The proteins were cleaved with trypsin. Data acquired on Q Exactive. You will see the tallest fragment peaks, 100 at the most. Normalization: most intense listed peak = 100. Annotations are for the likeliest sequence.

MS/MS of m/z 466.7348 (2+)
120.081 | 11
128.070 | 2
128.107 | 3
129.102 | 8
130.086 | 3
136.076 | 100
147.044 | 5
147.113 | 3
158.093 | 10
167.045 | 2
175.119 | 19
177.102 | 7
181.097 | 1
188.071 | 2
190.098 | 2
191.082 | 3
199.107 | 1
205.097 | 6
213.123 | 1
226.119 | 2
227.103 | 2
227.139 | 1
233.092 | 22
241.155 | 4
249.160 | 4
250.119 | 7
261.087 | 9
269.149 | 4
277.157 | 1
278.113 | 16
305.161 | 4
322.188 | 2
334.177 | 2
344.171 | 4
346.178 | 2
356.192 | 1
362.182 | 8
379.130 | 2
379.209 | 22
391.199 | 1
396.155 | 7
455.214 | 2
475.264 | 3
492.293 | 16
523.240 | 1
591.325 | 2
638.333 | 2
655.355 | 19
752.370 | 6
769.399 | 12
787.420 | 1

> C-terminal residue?
Arginine (R).

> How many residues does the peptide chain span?
It has 7 residues.

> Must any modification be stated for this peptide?
No modifications to list.

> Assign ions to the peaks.
| m/z | ion |
|---|---|
| 175.119 | y1 |
| 322.188 | y2 |
| 379.209 | y3 |
| 492.293 | y4 |
| 655.355 | y5 |
| 769.399 | y6 |
| 278.113 | b2 |
| 158.093 | y1-NH3 |
| 305.161 | y2-NH3 |
| 362.182 | y3-NH3 |
| 475.264 | y4-NH3 |
| 638.333 | y5-NH3 |
| 752.370 | y6-NH3 |
| 261.087 | b2-NH3 |
| 250.119 | a2 |
| 177.102 | GF-CO internal |
| 205.097 | GF internal |
| 249.160 | YL-CO internal |
| 277.157 | YL internal |
| 334.177 | YLG internal |
| 391.199 | NYL internal |
| 120.081 | immonium F |
| 136.076 | immonium Y |

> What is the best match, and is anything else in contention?
YNYLGFR 0.99

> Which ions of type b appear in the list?
b2.